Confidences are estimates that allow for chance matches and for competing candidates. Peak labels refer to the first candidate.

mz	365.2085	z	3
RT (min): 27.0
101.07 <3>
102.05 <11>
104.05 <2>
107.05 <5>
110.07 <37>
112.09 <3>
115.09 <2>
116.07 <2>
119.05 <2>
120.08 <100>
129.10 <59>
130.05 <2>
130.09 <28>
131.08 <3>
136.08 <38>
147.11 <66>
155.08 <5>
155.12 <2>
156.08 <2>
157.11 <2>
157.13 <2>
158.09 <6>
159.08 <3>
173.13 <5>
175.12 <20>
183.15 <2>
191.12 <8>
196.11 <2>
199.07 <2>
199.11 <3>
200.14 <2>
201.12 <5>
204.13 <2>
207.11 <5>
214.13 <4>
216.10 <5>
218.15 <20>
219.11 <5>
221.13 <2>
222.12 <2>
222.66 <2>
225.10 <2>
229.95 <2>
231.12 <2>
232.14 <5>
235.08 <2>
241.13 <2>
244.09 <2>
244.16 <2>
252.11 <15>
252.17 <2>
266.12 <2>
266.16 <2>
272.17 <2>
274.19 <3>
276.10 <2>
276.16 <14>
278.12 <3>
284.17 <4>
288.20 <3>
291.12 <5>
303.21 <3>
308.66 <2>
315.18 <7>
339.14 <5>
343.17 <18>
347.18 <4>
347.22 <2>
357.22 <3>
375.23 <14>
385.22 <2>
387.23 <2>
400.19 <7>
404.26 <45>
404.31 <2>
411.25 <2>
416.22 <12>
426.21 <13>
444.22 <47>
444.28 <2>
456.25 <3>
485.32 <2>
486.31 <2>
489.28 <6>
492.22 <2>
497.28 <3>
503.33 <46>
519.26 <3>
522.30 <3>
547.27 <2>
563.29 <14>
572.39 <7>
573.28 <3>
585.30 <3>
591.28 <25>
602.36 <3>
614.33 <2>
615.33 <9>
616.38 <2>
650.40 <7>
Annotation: 102.05 E immonium, 112.09 R-NH3 immonium, 120.08 F immonium, 129.10 y1-H2O, 130.09 y1-NH3, 147.11 y1, 173.13 internal VT-CO, 201.12 internal VT, 214.13 b2, 252.17 y4++, 303.21 y2, 315.18 a3, 343.17 b3, 357.22 internal VTR, 387.23 y3-NH3, 404.26 y3, 416.22 a4, 426.21 b4-H2O, 444.22 b4, 485.32 y4-H2O, 503.33 y4, 563.29 a5, 573.28 b5-H2O, 591.28 b5, 650.40 y5
Match: RGETFVTRK, confident, 99%
PTMs: none
Molecular formula: C47H80N16O14
Theoretical neutral mass: 1092.6040 Da
Mass error: -0.3 ppm
Source protein: GDP-mannose 4,6-dehydratase (gmd, Q06952)
Protein positions: 193-201
Organism: Vibrio cholerae
Neutral mass: 1092.604 Da
Residues the ladder does not order: R1-G2

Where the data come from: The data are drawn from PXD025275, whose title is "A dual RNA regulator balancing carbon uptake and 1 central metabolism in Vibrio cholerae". Species sampled: Vibrio cholerae O1 biovar El Tor str. N16961. Experimental condition: material: cell lysate immunoprecipitate; genotype: wild type with SPA-tagged vcdP over-expression plasmid; treatment: anti-FLAG pull-down; medium: LB; time: mid-log phase. The proteins were cleaved with trypsin. For these measurements the instrument was Q Exactive Plus and fragmentation was done by HCD.